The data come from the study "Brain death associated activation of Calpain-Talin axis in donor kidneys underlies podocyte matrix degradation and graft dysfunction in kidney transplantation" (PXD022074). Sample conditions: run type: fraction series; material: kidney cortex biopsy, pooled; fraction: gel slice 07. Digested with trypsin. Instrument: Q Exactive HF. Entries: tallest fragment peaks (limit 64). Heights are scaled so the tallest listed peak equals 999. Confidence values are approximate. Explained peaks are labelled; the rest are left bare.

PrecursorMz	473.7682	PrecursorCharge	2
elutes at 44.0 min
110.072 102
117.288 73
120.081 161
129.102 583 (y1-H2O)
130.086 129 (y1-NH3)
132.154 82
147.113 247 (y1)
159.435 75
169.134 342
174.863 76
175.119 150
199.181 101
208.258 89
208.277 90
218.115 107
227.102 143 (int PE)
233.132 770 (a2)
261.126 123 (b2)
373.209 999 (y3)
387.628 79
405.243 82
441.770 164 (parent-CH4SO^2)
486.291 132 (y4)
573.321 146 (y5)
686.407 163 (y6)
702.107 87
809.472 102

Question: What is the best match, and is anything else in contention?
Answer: M(+15.99)LLSLPEK, 99%

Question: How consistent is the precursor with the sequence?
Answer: Calculated m/z: 473.7675; error: +1.4 ppm.

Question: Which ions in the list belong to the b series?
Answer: b2.